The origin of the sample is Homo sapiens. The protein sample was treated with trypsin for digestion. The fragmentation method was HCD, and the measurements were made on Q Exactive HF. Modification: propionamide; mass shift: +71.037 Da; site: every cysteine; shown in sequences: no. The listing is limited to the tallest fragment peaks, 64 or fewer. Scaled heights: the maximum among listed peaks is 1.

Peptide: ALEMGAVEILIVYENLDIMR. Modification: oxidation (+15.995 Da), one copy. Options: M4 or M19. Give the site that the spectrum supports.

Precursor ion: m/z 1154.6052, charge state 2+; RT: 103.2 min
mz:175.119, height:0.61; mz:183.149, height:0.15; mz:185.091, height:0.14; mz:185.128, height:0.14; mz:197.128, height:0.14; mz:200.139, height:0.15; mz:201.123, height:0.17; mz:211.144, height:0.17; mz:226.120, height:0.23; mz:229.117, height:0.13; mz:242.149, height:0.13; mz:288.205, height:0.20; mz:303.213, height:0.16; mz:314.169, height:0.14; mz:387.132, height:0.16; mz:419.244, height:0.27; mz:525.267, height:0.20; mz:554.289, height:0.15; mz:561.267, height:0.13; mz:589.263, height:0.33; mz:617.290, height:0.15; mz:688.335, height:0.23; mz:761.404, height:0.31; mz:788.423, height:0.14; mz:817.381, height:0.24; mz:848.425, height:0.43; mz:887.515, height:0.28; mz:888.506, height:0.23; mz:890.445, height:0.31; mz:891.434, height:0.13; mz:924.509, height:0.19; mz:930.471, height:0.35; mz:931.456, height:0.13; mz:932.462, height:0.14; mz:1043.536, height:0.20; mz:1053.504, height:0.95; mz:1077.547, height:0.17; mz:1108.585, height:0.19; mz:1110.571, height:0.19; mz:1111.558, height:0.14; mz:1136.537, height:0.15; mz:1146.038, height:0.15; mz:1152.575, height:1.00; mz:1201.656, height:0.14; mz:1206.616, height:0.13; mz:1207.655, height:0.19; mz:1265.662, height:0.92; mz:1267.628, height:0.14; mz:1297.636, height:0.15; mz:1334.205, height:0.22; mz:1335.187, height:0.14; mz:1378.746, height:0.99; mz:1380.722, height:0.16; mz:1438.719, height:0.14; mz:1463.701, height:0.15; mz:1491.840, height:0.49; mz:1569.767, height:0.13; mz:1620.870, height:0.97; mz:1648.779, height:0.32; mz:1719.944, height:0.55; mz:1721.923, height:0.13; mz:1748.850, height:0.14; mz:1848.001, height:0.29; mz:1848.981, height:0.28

It sits on M4: ALEM(ox)GAVEILIVYENLDIMR. ion(s): y9 at 1152.575, y11 at 1378.746 and y13 at 1620.870 | fits: M4 | does not fit: M19.

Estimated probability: 0.99
Peak annotations: y1 = 175.119; b2 = 185.128; int. VE-CO = 201.123; int. VE = 229.117; b3 = 314.169; y3 = 419.244; b6-CH4SO = 525.267; b6 = 589.263; b7 = 688.335; y6 = 761.404; b8 = 817.381; y7 = 890.445; y16 2+ = 924.509; b9 = 930.471; b10 = 1043.536; y8 = 1053.504; y19-NH3 2+ = 1110.571; y9 = 1152.575; y10 = 1265.662; y11 = 1378.746; y12 = 1491.840; y13 = 1620.870; y14 = 1719.944; y16 = 1848.001